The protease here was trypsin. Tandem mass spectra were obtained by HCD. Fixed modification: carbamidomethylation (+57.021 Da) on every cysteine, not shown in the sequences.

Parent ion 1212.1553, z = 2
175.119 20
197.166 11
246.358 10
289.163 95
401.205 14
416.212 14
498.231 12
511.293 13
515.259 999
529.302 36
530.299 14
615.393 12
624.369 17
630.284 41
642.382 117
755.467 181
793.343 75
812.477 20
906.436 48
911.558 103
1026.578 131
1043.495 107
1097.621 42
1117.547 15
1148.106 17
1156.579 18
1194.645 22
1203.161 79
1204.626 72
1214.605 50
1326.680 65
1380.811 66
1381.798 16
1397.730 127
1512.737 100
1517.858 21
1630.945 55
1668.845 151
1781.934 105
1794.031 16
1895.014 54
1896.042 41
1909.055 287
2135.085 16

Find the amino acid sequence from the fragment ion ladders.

Precursor (2+) at m/z 1212.1553: neutral mass 2422.296 Da.

y series, reading in from the C-terminus, initial value water plus a proton (19.018):
y1 175.119: +156.101 = R
y2 289.163: +114.044 = N
y4 515.259: +226.096 = a gap that may be E + P (this step gives no order)
y5 630.284: +115.025 = D
y6 793.343: +163.059 = Y
y7 906.436: +113.093 = L/I
y8 1043.495: +137.059 = H
y9 1156.579: +113.084 = L/I
y11 1326.680: +170.101 = a gap that may be A + V, or G + L/I (this step gives no order)
y12 1397.730: +71.050 = A
y13 1512.737: +115.007 = D
y? 1668.845: +156.108 = a gap that may be R, or G + V (this step gives no order)
y? 1781.934: +113.089 = L/I
y? 1895.014: +113.080 = L/I
Last y ion to MH+: 528.29 = an unread stretch

b series, N-terminal residue first, counted from a proton (1.007):
b? 416.212: +415.205 = an unread stretch
b? 529.302: +113.090 = L/I
b? 642.382: +113.080 = L/I
b? 755.467: +113.085 = L/I
b? 812.477: +57.010 = G
b? 911.558: +99.081 = V
b? 1026.578: +115.020 = D
b? 1097.621: +71.043 = A
b? 1380.811: +283.190 = an unread stretch
b? 1517.858: +137.047 = H
b? 1630.945: +113.087 = L/I
b? 1909.055: +278.110 = a gap that may be D + Y, or F + M (this step gives no order)

Together the steps give {415.205}LLLGVDA{170.101}LHLYD{226.096}NR, with each open stretch written as its mass. Read L as L or I.

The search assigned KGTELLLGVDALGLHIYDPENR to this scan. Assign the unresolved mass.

415.205 = KGTE (calculated 415.207)
170.101 = LG (calculated 170.106)
226.096 = PE (calculated 226.095)
Total: 2422.286 Da calculated, 2422.296 Da from the precursor.

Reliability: 99%
Annotation:
* 175.119 = y1
* 289.163 = y2
* 401.205 = GTEL internal
* 416.212 = b4
* 498.231 = y4-NH3
* 511.293 = b5-H2O
* 515.259 = y4
* 529.302 = b5
* 624.369 = b6-H2O
* 630.284 = y5
* 642.382 = b6
* 755.467 = b7
* 793.343 = y6
* 812.477 = b8
* 906.436 = y7
* 911.558 = b9
* 1026.578 = b10
* 1043.495 = y8
* 1097.621 = b11
* 1148.106 = y21++
* 1156.579 = y9
* 1203.161 = p-H2O++
* 1326.680 = y11
* 1380.811 = b14
* 1397.730 = y12
* 1512.737 = y13
* 1517.858 = b15
* 1630.945 = b16
* 1668.845 = y15
* 1781.934 = y16
* 1794.031 = b17
* 1895.014 = y17
* 1909.055 = b18